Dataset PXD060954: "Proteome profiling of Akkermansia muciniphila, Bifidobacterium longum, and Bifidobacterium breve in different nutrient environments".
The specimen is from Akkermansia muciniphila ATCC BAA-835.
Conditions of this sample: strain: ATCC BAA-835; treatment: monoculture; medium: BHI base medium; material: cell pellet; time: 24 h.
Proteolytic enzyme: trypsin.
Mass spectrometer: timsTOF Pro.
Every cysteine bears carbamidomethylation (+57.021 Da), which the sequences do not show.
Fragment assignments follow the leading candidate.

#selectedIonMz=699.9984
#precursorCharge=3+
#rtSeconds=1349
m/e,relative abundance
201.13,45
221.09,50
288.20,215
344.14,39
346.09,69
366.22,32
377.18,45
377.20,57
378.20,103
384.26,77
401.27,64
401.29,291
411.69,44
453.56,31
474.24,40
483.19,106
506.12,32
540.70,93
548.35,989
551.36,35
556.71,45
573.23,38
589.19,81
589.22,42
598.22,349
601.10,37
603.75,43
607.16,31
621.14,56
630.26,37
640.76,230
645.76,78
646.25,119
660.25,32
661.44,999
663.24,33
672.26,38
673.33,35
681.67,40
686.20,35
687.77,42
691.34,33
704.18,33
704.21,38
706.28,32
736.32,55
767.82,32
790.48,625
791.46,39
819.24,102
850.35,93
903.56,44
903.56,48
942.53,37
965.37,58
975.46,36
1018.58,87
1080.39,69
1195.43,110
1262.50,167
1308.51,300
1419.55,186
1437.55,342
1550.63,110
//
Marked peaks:
288.20 → y2 +IR
401.29 → y3 +L
548.35 → y4 +F
661.44 → y5 +L
790.48 → y6 +E
903.56 → y7 +L
1018.58 → y8 +D
221.09 → b2 +GY
377.20 → b3 +R
474.24 → b4 +P
850.35 → b7 +TCD
965.37 → b8 +D
483.19 → b8^2
1080.39 → b9 +D
540.70 → b9^2
1195.43 → b10 +D
598.22 → b10^2
1308.51 → b11 +L
1437.55 → b12 +E
1550.63 → b13 +L
384.26 → y3-NH3
673.33 → y11-H2O^2
589.22 → b10-H2O^2
645.76 → b11-H2O^2
646.25 → b11-NH3^2
1419.55 → b12-H2O
346.09 → DDD internal
506.12 → CDDD internal
589.19 → PTCDD internal
Peptide matches:
1. GYRPTCDDDDLELFLIR [99%]
Calculated mass: 2096.9837 Da; Bonds covered: 12 of 16; Protein: ATP phosphoribosyltransferase (hisG, B2UR48); Position in protein: 35-51; Taxon: Akkermansia muciniphila; Measured neutral mass: 2096.973 Da; Order taken from the database: G1-Y2, T5-D7, I16-R17